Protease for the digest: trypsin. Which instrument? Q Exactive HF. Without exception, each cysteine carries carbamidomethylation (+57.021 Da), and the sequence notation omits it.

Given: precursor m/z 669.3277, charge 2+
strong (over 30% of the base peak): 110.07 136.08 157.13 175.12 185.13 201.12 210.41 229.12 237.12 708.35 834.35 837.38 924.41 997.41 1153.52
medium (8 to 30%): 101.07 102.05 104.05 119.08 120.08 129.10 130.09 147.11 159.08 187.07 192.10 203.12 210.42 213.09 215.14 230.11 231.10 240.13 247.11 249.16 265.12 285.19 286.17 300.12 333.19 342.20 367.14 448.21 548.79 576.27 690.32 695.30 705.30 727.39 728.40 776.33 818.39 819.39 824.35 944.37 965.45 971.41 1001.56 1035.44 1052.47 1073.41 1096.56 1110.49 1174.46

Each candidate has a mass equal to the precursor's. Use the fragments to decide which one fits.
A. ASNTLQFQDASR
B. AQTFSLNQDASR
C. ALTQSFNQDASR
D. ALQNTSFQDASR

C - ALTQSFNQDASR.

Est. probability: 99%
Explained peaks:
175.12,y1
333.19,y3
448.21,y4
576.27,y5
690.32,y6
837.38,y7
924.41,y8
1052.47,y9
1153.52,y10
185.13,b2
286.17,b3
1035.44,y9-NH3
157.13,a2
101.07,imm(Q)
120.08,imm(F)